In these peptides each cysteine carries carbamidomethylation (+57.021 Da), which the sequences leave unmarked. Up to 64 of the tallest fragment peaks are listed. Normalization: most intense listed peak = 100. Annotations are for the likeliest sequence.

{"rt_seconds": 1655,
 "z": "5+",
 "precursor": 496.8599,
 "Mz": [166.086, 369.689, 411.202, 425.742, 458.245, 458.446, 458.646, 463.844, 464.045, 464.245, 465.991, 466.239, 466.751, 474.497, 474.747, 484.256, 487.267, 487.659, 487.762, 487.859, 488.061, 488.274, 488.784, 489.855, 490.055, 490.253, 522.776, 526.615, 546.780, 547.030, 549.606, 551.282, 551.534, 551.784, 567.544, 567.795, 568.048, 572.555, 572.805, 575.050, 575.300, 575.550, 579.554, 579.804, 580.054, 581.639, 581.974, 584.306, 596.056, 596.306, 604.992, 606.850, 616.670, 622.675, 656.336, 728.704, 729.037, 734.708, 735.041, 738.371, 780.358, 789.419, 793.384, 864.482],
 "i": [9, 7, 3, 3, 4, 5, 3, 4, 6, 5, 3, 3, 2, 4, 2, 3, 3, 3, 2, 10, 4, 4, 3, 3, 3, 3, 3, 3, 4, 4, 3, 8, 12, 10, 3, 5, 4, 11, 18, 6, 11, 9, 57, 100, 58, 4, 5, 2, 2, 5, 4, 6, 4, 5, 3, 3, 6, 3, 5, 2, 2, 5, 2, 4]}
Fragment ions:
y1: 166.086
b6(2+): 369.689
y16(3+) M+1: 581.974
b20(3+) M+1: 735.041
y16(3+): 581.639
b20(3+): 734.708
b15(3+): 549.606
b6: 738.371
ID: VNHKCVPVGDKSSTHQKALDLF
Confidence: 60%
Competing matches: none
Measured neutral mass: 2479.263 Da

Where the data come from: Sample source (organism): Chlamydomonas reinhardtii. The sample: run type: fraction series; strain: UTEX 90; material: whole-cell native extract; treatment: DSSO crosslinking (0.5 mM, 1 hour); extract: size exclusion chromatography fraction of native extract; fraction: SEC fraction 16. Digested with chymotrypsin. Precursors were fragmented using CID; instrument: Orbitrap Fusion Lumos.